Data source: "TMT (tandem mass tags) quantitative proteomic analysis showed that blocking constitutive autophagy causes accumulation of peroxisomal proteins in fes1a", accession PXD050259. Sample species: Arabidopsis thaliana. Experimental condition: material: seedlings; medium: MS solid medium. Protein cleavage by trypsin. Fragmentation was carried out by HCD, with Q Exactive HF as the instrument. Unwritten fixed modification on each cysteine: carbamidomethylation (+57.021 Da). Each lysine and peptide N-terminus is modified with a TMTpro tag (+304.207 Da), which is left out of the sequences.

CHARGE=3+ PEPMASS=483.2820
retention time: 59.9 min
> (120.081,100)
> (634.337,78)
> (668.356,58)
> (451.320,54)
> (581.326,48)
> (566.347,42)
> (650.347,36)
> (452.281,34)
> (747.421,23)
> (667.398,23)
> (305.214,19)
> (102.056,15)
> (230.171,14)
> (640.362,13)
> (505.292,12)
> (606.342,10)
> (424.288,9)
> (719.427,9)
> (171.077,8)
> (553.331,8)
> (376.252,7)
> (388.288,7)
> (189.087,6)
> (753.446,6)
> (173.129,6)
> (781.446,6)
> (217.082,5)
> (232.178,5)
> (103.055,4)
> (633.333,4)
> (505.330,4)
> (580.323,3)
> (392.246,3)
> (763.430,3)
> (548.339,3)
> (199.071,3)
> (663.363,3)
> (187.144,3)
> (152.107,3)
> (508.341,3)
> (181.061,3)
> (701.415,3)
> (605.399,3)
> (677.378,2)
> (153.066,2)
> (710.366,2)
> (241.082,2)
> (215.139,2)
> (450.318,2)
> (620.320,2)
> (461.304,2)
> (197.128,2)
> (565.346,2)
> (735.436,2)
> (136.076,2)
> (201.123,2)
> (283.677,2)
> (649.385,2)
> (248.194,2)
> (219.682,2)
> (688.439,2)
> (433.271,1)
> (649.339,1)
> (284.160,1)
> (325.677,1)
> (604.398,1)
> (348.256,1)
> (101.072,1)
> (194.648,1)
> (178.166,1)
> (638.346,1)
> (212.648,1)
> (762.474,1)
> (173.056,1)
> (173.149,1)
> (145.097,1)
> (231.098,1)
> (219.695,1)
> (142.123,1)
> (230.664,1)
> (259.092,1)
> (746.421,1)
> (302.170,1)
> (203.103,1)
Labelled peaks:
451.320	y_1
566.347	y_2
283.677	y_2²⁺
667.398	y_3
452.281	b_1
581.326	b_2
668.356	b_3
781.446	b_4
548.339	y_2-H2O
649.385	y_3-H2O
762.474	y_4-H2O
650.347	b_3-H2O
763.430	b_4-H2O
424.288	a_1
553.331	a_2
640.362	a_3
753.446	a_4
173.129	int(SL-CO)
187.144	int(LT-CO)
189.087	int(ES-CO)
197.128	int(LT-H2O)
199.071	int(ES-H2O)
201.123	int(SL)
215.139	int(LT)
217.082	int(ES)
284.160	int(SLT-H2O)
302.170	int(SLT)
102.056	immonium E
120.081	immonium F
305.214	tag ion
Rank 1: FESLTDK (prob. 0.99)
Share of listed intensity explained: 67% | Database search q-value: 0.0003 | Order not fixed by the main ion series: none